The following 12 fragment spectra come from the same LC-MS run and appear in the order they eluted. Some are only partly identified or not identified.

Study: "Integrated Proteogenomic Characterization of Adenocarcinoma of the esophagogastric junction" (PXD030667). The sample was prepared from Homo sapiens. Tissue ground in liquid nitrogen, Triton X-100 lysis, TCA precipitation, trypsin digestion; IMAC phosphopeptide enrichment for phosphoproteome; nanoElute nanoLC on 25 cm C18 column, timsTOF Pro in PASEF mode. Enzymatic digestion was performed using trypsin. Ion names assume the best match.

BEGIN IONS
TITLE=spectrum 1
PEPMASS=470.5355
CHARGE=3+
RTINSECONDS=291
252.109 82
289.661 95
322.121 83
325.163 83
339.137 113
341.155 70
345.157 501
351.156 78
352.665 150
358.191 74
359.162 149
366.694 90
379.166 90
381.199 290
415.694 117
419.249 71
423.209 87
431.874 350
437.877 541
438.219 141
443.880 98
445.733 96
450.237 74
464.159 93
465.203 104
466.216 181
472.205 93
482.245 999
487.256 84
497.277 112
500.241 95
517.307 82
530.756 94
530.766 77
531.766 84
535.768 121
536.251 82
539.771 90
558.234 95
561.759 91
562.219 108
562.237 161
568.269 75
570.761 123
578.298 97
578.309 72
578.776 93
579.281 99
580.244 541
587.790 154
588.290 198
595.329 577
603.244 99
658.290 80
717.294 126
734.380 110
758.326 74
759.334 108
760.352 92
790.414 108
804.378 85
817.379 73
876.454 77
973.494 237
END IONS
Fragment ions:
- y9++, 536.251
- b2 +HN, 252.109
- b3 +S, 339.137
- b6 +PSG, 580.244
- b7 +H, 717.294
- b7++, 359.162
- b8++ +L, 415.694
- b9++ +T, 466.216
- y3-H3PO4, 381.199
- y4-H3PO4, 482.245
- y4-H2O, 562.219
- y5-H3PO4, 595.329
- y6-H3PO4++, 366.694
- y8-H3PO4, 876.454
- y9-H3PO4, 973.494
- y9-H3PO4++, 487.256
- y10-H3PO4++, 530.766
- y10-H2O++, 570.761
- y11-H3PO4++, 587.790
- b3-NH3, 322.121
- b6-H2O, 562.237
- parent-H3PO4+++, 437.877
- PSGH internal, 379.166
- y11-H3PO4++ iso1, 588.290
Top candidate: HNSPSGHLTHS[Phospho]R
Conf.: 0.95
Mods: phosphorylation on S11
Precursor error: -10.7 ppm

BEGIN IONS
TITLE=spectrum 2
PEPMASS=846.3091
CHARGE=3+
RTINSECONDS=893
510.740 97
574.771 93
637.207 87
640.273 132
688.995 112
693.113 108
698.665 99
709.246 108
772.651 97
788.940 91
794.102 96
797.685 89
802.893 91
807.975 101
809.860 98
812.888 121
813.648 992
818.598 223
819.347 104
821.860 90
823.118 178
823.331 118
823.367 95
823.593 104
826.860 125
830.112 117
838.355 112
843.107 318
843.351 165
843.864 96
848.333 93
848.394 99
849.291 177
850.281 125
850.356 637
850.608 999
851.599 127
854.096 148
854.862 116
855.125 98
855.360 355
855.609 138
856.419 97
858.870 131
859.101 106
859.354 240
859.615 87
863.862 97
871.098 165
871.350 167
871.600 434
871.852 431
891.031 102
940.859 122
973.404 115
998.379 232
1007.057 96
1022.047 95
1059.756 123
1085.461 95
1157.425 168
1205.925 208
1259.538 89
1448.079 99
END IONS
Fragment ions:
- y7, 856.419
- y9++ +EY, 574.771
- y15++, 940.859
- y16++ +D, 998.379
- y10-H2O, 1259.538
- parent-H3PO4+++, 813.648
Top candidate: KMS[Phospho]DDEDDDEEEYGKEEHEK
Conf.: 0.60

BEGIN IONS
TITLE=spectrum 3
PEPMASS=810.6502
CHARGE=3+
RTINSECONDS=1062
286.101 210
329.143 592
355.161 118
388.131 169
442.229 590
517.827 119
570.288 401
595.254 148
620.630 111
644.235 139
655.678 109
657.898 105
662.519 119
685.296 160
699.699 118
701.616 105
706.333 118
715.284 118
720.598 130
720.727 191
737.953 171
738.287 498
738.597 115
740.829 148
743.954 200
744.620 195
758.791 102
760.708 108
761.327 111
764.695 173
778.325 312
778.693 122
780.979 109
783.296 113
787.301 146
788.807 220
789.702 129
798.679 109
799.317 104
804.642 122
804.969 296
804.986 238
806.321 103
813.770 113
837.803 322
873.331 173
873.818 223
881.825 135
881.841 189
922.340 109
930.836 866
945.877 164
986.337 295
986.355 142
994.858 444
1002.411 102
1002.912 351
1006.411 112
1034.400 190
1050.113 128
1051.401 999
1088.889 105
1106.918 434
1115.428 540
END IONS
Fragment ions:
- y10++, 644.235
- y13++ +EEE, 837.803
- y14++ +A, 873.331
- y15++ +D, 930.836
- y16++ +Q, 994.858
- y17++ +L, 1051.401
- y18++ +Q, 1115.428
- y18+++, 743.954
- b3 +AEQ, 329.143
- b4 +L, 442.229
- b5 +Q, 570.288
- y10-H3PO4++, 595.254
- y13-H3PO4++, 788.807
- y15-H3PO4++, 881.841
- y16-H3PO4++, 945.877
- y16-NH3++, 986.355
- y17-H3PO4++, 1002.411
- y18-NH3++, 1106.918
- b12-NH3++, 685.296
- parent-H2O+++, 804.642
- parent-NH3+++, 804.986
- EEE internal, 388.131
Top candidate: AEQLQDAEEEKDDS[Phospho]NEEENK
Conf.: 0.90
Mods: phosphorylation on S14
Precursor error: -4.3 ppm

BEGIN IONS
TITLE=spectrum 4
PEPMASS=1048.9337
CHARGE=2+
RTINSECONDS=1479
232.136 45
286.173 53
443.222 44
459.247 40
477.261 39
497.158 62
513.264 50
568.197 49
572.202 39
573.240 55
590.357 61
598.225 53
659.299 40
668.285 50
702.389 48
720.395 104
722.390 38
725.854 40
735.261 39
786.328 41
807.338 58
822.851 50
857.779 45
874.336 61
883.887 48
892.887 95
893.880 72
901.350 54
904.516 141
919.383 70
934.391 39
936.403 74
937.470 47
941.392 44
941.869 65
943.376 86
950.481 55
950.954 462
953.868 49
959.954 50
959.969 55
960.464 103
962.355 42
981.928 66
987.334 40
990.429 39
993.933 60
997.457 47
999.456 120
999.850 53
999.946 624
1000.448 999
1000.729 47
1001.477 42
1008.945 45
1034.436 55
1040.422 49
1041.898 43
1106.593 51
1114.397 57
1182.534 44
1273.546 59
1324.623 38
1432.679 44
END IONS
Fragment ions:
- y4, 477.261
- y5 +L, 590.357
- y8 +GKE, 904.516
- y14++, 822.851
- y16++ +AS[Phospho], 941.869
- b3 +TIA, 286.173
- b5 +S[Phospho]D, 568.197
- y16-H3PO4++, 892.887
- parent-H3PO4++, 999.946
- parent-NH3++, 1040.422
- parent-H3PO4++ iso1, 1000.448
Top candidate: TIAS[Phospho]DS[Phospho]EEEAGKELSDKK
Conf.: 0.85
Mods: phosphorylation on S4 and phosphorylation on S6
Precursor error: -3.4 ppm

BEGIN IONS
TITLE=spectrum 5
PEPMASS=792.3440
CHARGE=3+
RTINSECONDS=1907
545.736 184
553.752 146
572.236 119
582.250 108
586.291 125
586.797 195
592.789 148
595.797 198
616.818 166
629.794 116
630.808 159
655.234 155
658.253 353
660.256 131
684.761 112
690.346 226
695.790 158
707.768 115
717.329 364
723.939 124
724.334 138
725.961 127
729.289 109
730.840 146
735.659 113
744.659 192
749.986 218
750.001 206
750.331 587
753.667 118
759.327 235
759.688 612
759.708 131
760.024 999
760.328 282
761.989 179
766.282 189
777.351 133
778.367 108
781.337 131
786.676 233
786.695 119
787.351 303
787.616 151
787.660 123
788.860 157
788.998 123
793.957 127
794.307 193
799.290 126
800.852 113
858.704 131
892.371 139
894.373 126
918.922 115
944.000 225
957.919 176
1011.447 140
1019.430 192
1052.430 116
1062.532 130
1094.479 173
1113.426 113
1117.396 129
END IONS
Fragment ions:
- y5, 655.234
- y7 +SG, 799.290
- y10 +PVV, 1094.479
- y18++, 1011.447
- b14++, 788.860
- b19++, 1052.430
- y11-H3PO4++, 582.250
- b13-H3PO4++, 690.346
- parent-H3PO4+++, 759.688
- parent-NH3+++, 786.676
- parent-H3PO4+++ iso1, 760.024
Top candidate: TDHGAEIVYKS[Phospho]PVVSGDTS[Phospho]PR
Conf.: 0.55
Competing matches: TDHGAEIVYKS[Phospho]PVVS[Phospho]GDTSPR (confidence 0.30); TDHGAEIVYKS[Phospho]PVVSGDT[Phospho]SPR (confidence 0.05)

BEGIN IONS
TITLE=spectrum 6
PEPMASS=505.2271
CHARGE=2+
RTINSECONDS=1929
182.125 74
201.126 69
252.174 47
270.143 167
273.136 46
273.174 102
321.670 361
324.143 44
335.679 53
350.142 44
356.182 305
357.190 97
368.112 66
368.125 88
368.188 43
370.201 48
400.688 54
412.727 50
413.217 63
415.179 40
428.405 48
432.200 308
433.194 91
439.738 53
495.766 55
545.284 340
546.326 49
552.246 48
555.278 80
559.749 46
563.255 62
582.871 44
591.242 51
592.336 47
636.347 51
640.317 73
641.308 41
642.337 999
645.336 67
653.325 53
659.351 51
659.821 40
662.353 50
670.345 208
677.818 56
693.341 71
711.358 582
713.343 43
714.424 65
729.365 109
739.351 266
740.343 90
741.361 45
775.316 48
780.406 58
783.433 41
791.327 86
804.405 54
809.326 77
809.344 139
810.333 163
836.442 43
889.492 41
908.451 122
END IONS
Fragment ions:
- y3 +C[Carbamidomethyl]PR, 432.200
- y4 +I, 545.284
- y5 +P, 642.337
- y5++, 321.670
- y6 +S[Phospho], 809.344
- b2 +SL, 201.126
- b3 +S[Phospho], 368.125
- y3-NH3, 415.179
- y6-H3PO4, 711.358
- y6-H2O, 791.327
- y6-H3PO4++, 356.182
- y7-H3PO4++, 412.727
- b3-H3PO4, 270.143
- b6-H3PO4, 640.317
Top candidate: SLS[Phospho]PIC[Carbamidomethyl]PR
Conf.: 0.99
Mods: phosphorylation on S3 and carbamidomethylation on C6
Precursor error: -6.7 ppm

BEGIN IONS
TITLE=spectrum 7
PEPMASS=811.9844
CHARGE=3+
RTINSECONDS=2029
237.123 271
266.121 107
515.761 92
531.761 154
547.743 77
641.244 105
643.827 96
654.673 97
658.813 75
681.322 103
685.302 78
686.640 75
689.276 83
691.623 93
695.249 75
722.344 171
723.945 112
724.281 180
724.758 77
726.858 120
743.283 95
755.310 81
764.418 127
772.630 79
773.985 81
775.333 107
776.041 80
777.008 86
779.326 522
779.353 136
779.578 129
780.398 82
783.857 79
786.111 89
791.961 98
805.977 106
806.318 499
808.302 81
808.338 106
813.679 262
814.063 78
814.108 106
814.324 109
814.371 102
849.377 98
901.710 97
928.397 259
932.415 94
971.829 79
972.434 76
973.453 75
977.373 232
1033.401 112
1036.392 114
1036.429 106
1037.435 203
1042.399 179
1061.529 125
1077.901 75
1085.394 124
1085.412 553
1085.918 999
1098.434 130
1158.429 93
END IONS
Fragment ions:
- y5, 722.344
- y8 +PEI, 1061.529
- y12++, 775.333
- y15++ +C[Carbamidomethyl]ED, 977.373
- y17++ +SE, 1085.412
- y17+++, 723.945
- y13-H3PO4++, 783.857
- y15-H3PO4++, 928.397
- y16-NH3++, 1033.401
- y17-H3PO4++, 1036.429
- y18-NH3++, 1158.429
- a2, 237.123
- parent-H3PO4+++, 779.326
- parent-H2O+++, 805.977
- parent-NH3+++, 806.318
- y17+++ iso1, 724.281
- y17++ iso1, 1085.918
Top candidate: TYSEC[Carbamidomethyl]EDGTYS[Phospho]PEISWHHR
Conf.: 0.80
Competing matches: TYSEC[Carbamidomethyl]EDGT[Phospho]YSPEISWHHR (confidence 0.05)

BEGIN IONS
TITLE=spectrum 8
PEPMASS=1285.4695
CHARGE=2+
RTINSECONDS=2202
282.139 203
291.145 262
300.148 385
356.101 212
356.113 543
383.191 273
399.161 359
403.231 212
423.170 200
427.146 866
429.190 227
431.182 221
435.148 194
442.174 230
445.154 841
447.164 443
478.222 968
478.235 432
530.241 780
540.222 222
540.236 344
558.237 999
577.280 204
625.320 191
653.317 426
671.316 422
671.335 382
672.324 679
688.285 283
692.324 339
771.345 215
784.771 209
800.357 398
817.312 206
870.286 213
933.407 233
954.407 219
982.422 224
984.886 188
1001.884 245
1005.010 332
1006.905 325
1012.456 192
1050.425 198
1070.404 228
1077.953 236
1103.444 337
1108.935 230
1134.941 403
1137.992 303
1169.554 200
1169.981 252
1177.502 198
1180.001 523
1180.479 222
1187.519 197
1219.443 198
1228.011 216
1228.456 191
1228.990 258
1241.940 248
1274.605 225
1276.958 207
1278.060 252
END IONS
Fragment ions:
- y4, 478.222
- y5 +V, 577.280
- y6 +D, 692.324
- b4, 445.154
- b5 +L, 558.237
- b6 +L, 671.316
- b7 +E, 800.357
- b3-H2O, 356.113
- b4-H2O, 427.146
- b5-H2O, 540.236
- b6-H2O, 653.317
- b9-NH3, 954.407
- a5, 530.241
- parent-NH3++, 1276.958
Top candidate: EEDALLENGSQS[Phospho]NES[Phospho]DDVSTDR
Conf.: 0.60
Competing matches: EEDALLENGS[Phospho]QSNES[Phospho]DDVSTDR (confidence 0.20); EEDALLENGS[Phospho]QS[Phospho]NESDDVSTDR (confidence 0.05)

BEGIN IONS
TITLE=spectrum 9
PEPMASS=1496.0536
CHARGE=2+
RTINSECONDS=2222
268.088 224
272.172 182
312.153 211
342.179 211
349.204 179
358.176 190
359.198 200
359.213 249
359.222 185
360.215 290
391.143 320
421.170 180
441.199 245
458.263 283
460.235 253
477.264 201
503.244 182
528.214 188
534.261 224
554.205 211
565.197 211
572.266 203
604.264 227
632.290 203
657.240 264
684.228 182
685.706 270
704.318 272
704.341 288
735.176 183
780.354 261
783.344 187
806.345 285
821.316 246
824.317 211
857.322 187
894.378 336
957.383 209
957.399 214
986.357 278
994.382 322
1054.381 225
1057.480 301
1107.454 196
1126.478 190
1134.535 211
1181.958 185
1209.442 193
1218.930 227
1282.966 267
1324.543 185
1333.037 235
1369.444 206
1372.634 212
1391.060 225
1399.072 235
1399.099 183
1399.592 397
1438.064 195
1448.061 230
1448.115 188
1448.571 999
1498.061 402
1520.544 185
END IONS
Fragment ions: nothing assigned
Top candidate: unidentified

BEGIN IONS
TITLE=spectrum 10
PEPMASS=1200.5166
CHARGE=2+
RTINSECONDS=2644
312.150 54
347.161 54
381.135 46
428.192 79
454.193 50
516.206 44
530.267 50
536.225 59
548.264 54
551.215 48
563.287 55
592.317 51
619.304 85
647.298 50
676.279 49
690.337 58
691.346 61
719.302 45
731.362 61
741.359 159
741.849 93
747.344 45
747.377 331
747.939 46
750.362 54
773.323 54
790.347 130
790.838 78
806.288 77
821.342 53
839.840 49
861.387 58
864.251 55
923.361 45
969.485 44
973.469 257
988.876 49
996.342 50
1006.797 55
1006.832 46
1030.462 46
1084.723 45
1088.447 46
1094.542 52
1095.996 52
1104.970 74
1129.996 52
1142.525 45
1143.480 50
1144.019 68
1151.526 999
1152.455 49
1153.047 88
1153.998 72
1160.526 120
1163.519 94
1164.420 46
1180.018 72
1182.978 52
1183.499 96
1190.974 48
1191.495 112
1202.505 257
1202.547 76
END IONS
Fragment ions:
- y5, 563.287
- y7 +PS, 747.377
- y9 +PE, 973.469
- y14++, 790.347
- b7, 821.342
- b10 +GER, 1163.519
- y14-H3PO4++, 741.359
- b4-H2O, 428.192
- parent-H3PO4++, 1151.526
- parent-H2O++, 1191.495
Top candidate: TWSAPYDGERPS[Phospho]PEPSPFGSR
Conf.: 0.90
Mods: phosphorylation on S12
Precursor error: -1.4 ppm

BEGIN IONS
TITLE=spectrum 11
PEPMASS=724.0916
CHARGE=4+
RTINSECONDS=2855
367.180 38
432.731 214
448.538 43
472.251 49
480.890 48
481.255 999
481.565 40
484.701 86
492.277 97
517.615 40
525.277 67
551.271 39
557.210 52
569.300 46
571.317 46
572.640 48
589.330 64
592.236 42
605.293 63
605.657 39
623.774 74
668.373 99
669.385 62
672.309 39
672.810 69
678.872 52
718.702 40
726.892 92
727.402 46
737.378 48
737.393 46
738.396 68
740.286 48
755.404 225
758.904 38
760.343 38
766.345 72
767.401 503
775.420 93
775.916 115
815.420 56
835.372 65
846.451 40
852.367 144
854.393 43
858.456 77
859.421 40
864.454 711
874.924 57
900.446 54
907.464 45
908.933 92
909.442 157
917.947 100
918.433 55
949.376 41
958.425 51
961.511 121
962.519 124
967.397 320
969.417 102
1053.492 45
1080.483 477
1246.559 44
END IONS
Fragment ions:
- y5, 569.300
- y7 +PT, 767.401
- y8 +P, 864.454
- y8++, 432.731
- y9 +P, 961.511
- y9++, 481.255
- y14++, 726.892
- y15++ +P, 775.420
- y17+++ +PS[Phospho], 605.293
- b7, 852.367
- b8 +D, 967.397
- b9 +L, 1080.483
- y8-H2O, 846.451
- y9-H2O++, 472.251
- y17-H3PO4++, 858.456
- b5-H2O, 592.236
- b8-H2O, 949.376
- b11-H3PO4, 1246.559
- b11-H3PO4++, 623.774
- b12-H3PO4++, 672.309
- b17-H3PO4++, 917.947
- PPPLS internal, 492.277
- PPPPLS internal, 589.330
- y15++ iso1, 775.916
- y9 iso1, 962.519
Top candidate: EVHDELEDLPS[Phospho]PPPPLSPPPTTSPHK
Conf.: 0.90
Mods: phosphorylation on S11
Precursor error: -7.2 ppm

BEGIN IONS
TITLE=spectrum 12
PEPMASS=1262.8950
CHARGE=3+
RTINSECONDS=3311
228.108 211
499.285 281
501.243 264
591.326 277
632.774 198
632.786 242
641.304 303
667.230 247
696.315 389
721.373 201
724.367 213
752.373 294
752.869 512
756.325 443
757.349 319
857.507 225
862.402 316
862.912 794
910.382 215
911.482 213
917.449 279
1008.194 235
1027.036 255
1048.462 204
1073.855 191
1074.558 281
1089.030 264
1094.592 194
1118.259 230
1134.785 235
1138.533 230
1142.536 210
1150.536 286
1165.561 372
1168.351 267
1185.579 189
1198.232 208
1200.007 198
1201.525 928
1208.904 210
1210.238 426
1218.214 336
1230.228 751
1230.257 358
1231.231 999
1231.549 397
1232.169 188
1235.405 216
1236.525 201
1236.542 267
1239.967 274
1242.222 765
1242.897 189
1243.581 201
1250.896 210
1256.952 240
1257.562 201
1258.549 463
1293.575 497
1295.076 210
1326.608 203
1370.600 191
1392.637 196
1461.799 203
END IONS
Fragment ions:
- y8, 910.382
- y14++, 752.373
- y24++, 1293.575
- b5, 641.304
- b6 +D, 756.325
- b10, 1201.525
- y18-H3PO4++, 911.482
- y23-NH3++, 1236.542
- parent-H3PO4+++, 1230.228
- y14++ iso1, 752.869
Top candidate: HNLFEDNM[Oxidation]ALPSES[Phospho]VSSLTDLKPPTGSNQAS[Phospho]PAR
Conf.: 0.10
Competing matches: HNLFEDNM[Oxidation]ALPSESVS[Phospho]SLTDLKPPTGSNQAS[Phospho]PAR (confidence 0.05); HNLFEDNM[Oxidation]ALPSES[Phospho]VSS[Phospho]LTDLKPPTGSNQASPAR (confidence 0.05); HNLFEDNM[Oxidation]ALPS[Phospho]ESVSSLTDLKPPTGSNQAS[Phospho]PAR (confidence 0.05)